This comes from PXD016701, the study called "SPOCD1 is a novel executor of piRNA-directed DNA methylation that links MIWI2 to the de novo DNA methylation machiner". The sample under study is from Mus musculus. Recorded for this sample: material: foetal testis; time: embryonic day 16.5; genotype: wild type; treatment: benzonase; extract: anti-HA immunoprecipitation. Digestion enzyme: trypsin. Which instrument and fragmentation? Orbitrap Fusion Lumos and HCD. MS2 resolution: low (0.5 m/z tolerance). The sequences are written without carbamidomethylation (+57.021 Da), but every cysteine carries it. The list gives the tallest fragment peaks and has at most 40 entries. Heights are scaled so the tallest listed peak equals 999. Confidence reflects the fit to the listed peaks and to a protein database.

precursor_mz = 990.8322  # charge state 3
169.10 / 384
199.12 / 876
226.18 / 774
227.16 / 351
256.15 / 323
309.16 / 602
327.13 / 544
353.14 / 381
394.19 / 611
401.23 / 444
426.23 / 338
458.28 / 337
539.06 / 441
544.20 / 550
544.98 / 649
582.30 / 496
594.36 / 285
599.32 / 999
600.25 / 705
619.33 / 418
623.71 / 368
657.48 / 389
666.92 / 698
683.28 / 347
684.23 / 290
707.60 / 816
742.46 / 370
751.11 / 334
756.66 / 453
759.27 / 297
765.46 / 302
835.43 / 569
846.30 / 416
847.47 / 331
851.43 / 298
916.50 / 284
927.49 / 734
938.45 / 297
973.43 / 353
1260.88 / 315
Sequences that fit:
1. LLPAGPAPKPSLCPASPTQPGSSCPTPER (probable)
Modified residues: only the fixed ones; Calculated monoisotopic mass: 2969.4739 Da; Precursor error: +0.3 ppm; Bond coverage: 5 of 28; Protein: Embryonal Fyn-associated substrate (Efs, Q64355); Residues: 65-93; Taxon: Mus musculus; Precursor neutral mass: 2969.475 Da; Order not fixed by the main ion series: L1-A15, S16-S22, P25-T26, P27-R29
Fragment matches: 199.12 -> a2, 401.23 -> y3, 599.32 -> y5, 751.11 -> y14^2+, 759.27 -> y6, 846.30 -> y7, 916.50 -> y8-NH3